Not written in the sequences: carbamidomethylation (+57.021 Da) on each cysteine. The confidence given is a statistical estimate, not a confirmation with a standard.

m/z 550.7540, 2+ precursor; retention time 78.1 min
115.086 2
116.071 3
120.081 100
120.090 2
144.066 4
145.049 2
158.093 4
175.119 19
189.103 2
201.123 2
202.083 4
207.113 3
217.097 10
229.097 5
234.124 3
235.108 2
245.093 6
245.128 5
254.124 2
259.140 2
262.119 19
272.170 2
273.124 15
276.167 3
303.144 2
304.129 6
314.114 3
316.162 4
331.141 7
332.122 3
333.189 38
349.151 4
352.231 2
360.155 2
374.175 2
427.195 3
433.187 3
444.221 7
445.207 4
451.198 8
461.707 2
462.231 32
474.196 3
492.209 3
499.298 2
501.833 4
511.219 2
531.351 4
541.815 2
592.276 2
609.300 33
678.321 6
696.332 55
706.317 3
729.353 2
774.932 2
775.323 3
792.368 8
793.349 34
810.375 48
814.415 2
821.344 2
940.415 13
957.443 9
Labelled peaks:
175.119,y1+ +R
276.167,y2+ +T
333.189,y3+ +G
462.231,y4+ +E
609.300,y5+ +F
696.332,y6+ +S
810.375,y7+ +N
957.443,y8+ +F
144.066,b1+ +[+42.0106]-T
492.209,b4+ +FNS
158.093,y1-NH3+
259.140,y2-NH3+
316.162,y3-NH3+
444.221,y4-H2O+
445.207,y4-NH3+
592.276,y5-NH3+
678.321,y6-H2O+
792.368,y7-H2O+
793.349,y7-NH3+
940.415,y8-NH3+
273.124,b2-H2O+
474.196,b4-H2O+
116.071,a1+
202.083,int. NS
207.113,int. SF-CO
217.097,int. SF-H2O
234.124,int. FN-CO
235.108,int. SF
262.119,int. FN
331.141,int. FNS-H2O
349.151,int. FNS
120.081,F immonium
Suggested sequence: [+42.0106]-TFNSFEGTR, very high, 99%
Modified residues: acetylation on the N-terminus
Molecular formula: C48H69N13O17
Monoisotopic mass: 1099.4934 Da
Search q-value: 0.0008
Source protein: E3 ubiquitin-protein ligase XIAP (Xiap, Q60989)
Protein positions: 2-10

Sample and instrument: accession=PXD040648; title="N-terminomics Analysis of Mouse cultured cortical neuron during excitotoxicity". Organism: Mus musculus. Sample conditions: strain: C57BL/6; material: primary cortical neurons (embryonic, 7 days in vitro); medium: neurobasal medium with B27; extract: N-terminal peptide enrichment (TAILS); fraction: fraction 1. Proteolysis was carried out with trypsin. Instrument: LTQ Orbitrap, HCD.